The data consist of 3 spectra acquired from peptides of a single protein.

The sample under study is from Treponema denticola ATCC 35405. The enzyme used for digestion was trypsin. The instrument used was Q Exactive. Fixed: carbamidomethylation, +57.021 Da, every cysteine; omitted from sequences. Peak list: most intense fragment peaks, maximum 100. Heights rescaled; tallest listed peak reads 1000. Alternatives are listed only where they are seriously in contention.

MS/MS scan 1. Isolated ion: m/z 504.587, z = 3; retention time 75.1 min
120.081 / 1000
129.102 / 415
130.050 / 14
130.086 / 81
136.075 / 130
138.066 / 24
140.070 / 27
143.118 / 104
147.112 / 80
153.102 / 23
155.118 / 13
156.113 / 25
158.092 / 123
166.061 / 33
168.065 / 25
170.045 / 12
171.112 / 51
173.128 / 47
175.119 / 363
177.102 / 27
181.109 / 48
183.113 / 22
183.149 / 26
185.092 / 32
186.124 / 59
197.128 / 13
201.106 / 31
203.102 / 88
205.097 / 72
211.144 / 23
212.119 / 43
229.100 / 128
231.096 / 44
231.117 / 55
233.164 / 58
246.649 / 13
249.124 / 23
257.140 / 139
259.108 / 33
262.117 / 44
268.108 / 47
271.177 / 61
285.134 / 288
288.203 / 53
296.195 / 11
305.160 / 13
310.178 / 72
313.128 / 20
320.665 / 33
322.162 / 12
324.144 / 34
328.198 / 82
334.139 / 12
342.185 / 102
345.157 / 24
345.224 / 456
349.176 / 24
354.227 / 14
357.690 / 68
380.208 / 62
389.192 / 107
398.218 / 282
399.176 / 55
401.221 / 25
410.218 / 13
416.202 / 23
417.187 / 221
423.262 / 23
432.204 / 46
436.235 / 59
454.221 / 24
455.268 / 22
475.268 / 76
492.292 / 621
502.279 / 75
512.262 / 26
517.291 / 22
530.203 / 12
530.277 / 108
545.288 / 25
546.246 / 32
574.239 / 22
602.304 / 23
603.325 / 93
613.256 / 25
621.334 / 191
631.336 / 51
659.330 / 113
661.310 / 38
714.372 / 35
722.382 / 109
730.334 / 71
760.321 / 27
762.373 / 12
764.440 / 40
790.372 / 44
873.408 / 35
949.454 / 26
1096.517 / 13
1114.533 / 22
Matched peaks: 120.081 (F immonium); 143.118 (GI-CO internal); 158.092 (y1-NH3); 171.112 (GI internal); 175.119 (y1); 177.102 (FG-CO internal); 203.102 (TE-CO internal); 205.097 (FG internal); 231.096 (TE internal); 233.164 (a2); 246.649 (y4^2); 257.140 (FH-CO internal); 262.117 (FGG internal); 271.177 (y2-NH3); 285.134 (FH internal); 288.203 (y2); 328.198 (y3-NH3); 334.139 (EFG internal); 345.224 (y3); 380.208 (b3-H2O); 398.218 (b3); 399.176 (HFGG internal); 432.204 (FHF internal); 475.268 (y4-NH3); 492.292 (y4); 517.291 (a4); 545.288 (b4); 602.304 (b5); 603.325 (y5-H2O); 621.334 (y5); 631.336 (a6); 659.330 (b6); 722.382 (y6); 762.373 (a7); 790.372 (b7); 873.408 (b8-H2O); 949.454 (y9-H2O); 1096.517 (y10-H2O); 1114.533 (y10)
Possible peptides:
- IFHFGGMTEFGIR [secure, 99%]

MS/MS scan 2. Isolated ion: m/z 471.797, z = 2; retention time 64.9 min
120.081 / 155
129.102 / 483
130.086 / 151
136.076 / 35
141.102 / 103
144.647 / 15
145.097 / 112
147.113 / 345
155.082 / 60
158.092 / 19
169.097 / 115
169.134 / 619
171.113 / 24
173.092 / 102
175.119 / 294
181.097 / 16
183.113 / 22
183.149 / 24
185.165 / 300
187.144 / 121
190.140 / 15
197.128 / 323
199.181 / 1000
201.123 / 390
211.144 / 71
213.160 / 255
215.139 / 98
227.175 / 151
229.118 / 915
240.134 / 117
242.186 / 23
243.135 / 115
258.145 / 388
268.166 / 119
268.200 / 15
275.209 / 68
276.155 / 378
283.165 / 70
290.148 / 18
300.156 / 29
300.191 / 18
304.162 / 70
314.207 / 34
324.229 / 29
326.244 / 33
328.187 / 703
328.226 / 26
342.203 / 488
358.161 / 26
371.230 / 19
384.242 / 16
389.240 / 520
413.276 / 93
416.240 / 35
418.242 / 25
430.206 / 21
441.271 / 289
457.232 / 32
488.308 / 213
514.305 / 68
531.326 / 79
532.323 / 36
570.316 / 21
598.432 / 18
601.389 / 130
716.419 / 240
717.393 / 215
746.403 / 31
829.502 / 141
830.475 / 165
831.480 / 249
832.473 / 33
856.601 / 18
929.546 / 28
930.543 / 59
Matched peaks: 129.102 (y1-H2O); 130.086 (y1-NH3); 147.113 (y1); 199.181 (a2); 227.175 (b2); 258.145 (y2-H2O); 276.155 (y2); 314.207 (a3); 326.244 (IVI internal); 328.187 (DIV internal); 342.203 (b3); 371.230 (y3-H2O); 389.240 (y3); 441.271 (LDIV internal); 488.308 (y4); 601.389 (y5); 716.419 (y6); 829.502 (y7)
Possible peptides:
- ILDIVIEK [secure, 99%]

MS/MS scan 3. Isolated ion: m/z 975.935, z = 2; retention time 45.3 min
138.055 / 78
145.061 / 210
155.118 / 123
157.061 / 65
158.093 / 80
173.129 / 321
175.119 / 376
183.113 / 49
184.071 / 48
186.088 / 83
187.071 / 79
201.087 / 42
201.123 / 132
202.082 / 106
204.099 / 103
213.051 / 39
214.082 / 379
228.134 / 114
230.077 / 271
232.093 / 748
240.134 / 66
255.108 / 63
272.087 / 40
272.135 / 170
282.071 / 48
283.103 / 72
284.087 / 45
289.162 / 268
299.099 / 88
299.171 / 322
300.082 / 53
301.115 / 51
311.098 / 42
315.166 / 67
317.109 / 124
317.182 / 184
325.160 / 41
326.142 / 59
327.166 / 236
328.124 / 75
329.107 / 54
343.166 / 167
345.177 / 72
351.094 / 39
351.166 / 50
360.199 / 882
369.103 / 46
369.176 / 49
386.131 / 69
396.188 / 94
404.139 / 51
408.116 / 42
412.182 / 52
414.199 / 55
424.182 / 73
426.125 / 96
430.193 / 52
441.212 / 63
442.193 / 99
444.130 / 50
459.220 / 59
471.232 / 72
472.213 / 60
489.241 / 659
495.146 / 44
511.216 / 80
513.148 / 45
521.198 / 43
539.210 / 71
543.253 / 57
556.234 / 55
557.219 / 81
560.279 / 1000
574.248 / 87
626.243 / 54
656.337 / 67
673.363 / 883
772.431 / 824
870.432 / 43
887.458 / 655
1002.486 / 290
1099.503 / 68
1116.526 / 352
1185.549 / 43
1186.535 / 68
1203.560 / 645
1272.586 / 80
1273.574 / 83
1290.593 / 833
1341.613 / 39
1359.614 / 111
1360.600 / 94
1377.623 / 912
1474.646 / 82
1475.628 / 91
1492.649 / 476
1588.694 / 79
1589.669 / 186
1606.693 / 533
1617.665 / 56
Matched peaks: 145.061 (b2); 158.093 (y1-NH3); 173.129 (SI-CO internal); 175.119 (y1); 183.113 (SI-H2O internal); 184.071 (SN-H2O internal); 186.088 (AN internal); 201.087 (AE internal); 201.123 (SI internal); 202.082 (SN internal); 204.099 (a3); 214.082 (b3-H2O); 228.134 (IN internal); 230.077 (ND internal); 232.093 (b3); 272.135 (y2-NH3); 289.162 (y2); 299.099 (NDS-H2O internal); 315.166 (SIN internal); 317.109 (NDS internal); 317.182 (a4); 327.166 (b4-H2O); 345.177 (b4); 360.199 (y3); 404.139 (NDSS internal); 430.193 (SIND internal); 441.212 (b5-H2O); 442.193 (b5-NH3); 459.220 (b5); 471.232 (y4-H2O); 472.213 (y4-NH3); 489.241 (y4); 543.253 (y5-NH3); 556.234 (b6-H2O); 557.219 (b6-NH3); 560.279 (y5); 574.248 (b6); 656.337 (y6-NH3); 673.363 (y6); 772.431 (y7); 870.432 (y8-NH3); 887.458 (y8); 1002.486 (y9); 1099.503 (y10-NH3); 1116.526 (y10); 1185.549 (y11-H2O); 1186.535 (y11-NH3); 1203.560 (y11); 1272.586 (y12-H2O); 1273.574 (y12-NH3); 1290.593 (y12); 1359.614 (y13-H2O); 1360.600 (y13-NH3); 1377.623 (y13); 1474.646 (y14-H2O); 1475.628 (y14-NH3); 1492.649 (y14); 1588.694 (y15-H2O); 1589.669 (y15-NH3); 1606.693 (y15)
Possible peptides:
- SGSINDSSSNDDVLAEANR [secure, 99%]

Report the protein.
Uncharacterized protein (TDE_1231, Q73NC4).

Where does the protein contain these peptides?
ILDIVIEK (59-66), IFHFGGMTEFGIR (86-98), SGSINDSSSNDDVLAEANR (530-548).

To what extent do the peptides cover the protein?
7% of the sequence (40 out of 574 residues).